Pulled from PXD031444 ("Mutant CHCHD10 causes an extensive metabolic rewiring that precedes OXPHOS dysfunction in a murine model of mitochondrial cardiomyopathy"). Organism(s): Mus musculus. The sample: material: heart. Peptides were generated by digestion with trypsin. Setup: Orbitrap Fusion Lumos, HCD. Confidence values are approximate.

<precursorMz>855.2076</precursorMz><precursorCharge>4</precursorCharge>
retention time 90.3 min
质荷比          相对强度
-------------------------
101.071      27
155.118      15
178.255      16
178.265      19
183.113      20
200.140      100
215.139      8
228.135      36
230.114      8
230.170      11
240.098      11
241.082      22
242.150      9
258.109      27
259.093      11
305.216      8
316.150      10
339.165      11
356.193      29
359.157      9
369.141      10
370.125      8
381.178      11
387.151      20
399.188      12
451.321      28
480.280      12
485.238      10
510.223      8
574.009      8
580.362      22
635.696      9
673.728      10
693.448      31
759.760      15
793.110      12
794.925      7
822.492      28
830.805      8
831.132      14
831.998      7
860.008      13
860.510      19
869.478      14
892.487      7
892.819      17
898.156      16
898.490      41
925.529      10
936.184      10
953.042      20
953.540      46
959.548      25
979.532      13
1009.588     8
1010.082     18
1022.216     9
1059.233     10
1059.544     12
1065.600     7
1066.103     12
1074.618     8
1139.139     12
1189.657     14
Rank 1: NLQEEISDLTEQLGEGGK(+304.21)NVHELEK(+304.21) (confidence 90%)
PTMs: a TMTpro tag on K18 and a TMTpro tag on K25; Precursor error: +2.7 ppm; Intensity explained: 52%; Protein: Myosin-6 (Myh6, Q02566); Precursor neutral mass: 3416.801 Da; Order not shown by the fragments: N1-L2, E5-Q12, G14-E15, G16-V20
Identified fragments: 101.071 is immonium Q, 200.140 is a2, 228.135 is b2, 305.216 is intact tag, 316.150 is ISD internal, 339.165 is b3-NH3, 356.193 is b3, 359.157 is TEQ internal, 369.141 is QEE-H2O internal, 387.151 is QEE internal, 451.321 is y1, 480.280 is y5++, 485.238 is b4, 580.362 is y2, 635.696 is y12+++, 693.448 is y3, 822.492 is y4, 860.008 is y10++, 860.510 is y10++ isotope, 953.042 is y12++, 953.540 is y12++ isotope, 959.548 is y5, 1009.588 is y13++, 1010.082 is y13++ isotope